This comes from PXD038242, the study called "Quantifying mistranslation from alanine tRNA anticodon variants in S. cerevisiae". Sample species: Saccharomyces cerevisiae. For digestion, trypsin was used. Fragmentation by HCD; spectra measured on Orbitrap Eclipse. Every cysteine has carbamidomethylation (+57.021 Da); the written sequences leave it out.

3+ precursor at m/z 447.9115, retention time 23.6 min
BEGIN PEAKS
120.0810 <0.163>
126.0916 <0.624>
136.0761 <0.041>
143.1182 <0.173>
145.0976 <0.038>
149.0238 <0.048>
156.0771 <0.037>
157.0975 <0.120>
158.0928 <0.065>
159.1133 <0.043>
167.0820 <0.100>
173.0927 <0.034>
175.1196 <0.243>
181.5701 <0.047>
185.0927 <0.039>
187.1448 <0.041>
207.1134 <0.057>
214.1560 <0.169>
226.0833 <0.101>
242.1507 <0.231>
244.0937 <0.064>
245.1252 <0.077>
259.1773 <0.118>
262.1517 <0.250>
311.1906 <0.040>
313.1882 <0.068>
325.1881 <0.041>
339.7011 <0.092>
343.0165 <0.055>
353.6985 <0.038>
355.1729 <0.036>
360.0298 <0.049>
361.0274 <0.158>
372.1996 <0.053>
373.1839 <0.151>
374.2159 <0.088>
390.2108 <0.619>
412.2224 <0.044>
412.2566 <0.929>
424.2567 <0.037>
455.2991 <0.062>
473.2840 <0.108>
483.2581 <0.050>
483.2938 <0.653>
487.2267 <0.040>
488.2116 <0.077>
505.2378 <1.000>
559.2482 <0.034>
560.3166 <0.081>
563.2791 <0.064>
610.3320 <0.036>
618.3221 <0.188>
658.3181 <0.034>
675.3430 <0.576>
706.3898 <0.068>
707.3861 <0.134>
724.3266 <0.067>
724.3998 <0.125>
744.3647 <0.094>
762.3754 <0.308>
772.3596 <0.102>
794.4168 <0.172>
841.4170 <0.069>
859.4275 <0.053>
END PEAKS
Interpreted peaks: 175.1196 [y1 +R] | 262.1517 [y2 +S] | 390.2108 [y3 +Q] | 505.2378 [y4 +D] | 618.3221 [y5 +L] | 675.3430 [y6 +G] | 762.3754 [y7 +S] | 859.4275 [y8 +P] | 242.1507 [b2 +K[+42.0106]A] | 412.2566 [b3 +K[+42.0106]] | 483.2938 [b4 +A] | 724.3998 [b7 +PSG] | 158.0928 [y1-17] | 245.1252 [y2-17] | 372.1996 [y3-18] | 373.1839 [y3-17] | 487.2267 [y4-18] | 488.2116 [y4-17] | 658.3181 [y6-17] | 744.3647 [y7-18] | 841.4170 [y8-18] | 325.1881 [b6-18^2] | 706.3898 [b7-18] | 353.6985 [b7-18^2] | 143.1182 [a1] | 214.1560 [a2] | 455.2991 [a4] | 157.0975 [internal-PS-28] | 167.0820 [internal-PS-18] | 185.0927 [internal-PS] | 244.0937 [internal-DQ] | 313.1882 [internal-AK[+42.0106]A] | 126.0916 [K(ac)-17 immonium]
Potential peptides:
* K[+42.0106]AK[+42.0106]APSGLDQSR [85%]
PTMs: acetylation on K1 and acetylation on K3 | Precursor error: +5.8 ppm | Bond coverage: 10 of 11 | Protein: Fatty acid synthase subunit beta (FAS1, P07149) | Taxon: Saccharomyces cerevisiae | Order not shown by the fragments: K1-A2